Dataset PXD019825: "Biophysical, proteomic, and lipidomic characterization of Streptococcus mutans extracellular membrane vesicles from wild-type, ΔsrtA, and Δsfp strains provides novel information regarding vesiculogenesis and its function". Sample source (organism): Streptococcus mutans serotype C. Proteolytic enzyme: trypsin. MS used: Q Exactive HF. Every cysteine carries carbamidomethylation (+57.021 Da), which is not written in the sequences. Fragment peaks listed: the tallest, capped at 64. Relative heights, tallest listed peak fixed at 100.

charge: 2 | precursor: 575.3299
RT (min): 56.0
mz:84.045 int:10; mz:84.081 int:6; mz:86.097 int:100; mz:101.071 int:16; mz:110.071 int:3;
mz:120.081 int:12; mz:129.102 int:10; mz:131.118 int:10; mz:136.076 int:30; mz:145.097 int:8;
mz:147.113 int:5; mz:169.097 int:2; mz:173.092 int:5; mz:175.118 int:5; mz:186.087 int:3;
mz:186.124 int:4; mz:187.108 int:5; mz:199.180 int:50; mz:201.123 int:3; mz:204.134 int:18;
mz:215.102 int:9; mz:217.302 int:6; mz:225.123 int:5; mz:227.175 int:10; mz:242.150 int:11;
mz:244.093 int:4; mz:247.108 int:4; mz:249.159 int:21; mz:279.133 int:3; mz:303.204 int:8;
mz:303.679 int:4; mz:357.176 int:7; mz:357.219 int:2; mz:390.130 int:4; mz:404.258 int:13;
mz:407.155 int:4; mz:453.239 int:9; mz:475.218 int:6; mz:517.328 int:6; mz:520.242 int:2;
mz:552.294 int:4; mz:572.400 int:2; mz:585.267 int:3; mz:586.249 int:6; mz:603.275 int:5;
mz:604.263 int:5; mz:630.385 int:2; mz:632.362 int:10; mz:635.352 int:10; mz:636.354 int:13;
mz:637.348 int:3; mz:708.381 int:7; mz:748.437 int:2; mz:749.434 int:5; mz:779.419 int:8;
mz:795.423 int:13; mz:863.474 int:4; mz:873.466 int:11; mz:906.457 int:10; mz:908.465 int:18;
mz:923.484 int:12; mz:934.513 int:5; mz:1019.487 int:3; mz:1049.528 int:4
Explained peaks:
147.113: y1 +K
204.134: y2 +G
303.204: y3 +V
632.362: y6 +DIT
795.423: y7 +Y
923.484: y8 +Q
227.175: b2 +LI
129.102: y1-H2O
186.124: y2-H2O
187.108: y2-NH3
906.457: y8-NH3
453.239: y8-H2O++
199.180: a2
201.123: TV internal
242.150: IQ internal
407.155: QYD internal
520.242: IQYD internal
84.045: imm Q-NH3
84.081: imm K-NH3
86.097: imm L/I
101.071: imm Q
136.076: imm Y
Putative peptide: LIQYDITVGK (very strong)
Calculated mass: 1148.6441 Da
Precursor error: +1.0 ppm
Matched intensity: 57%
Cleavages seen: 6 of 9
Order taken from the database: D5-T7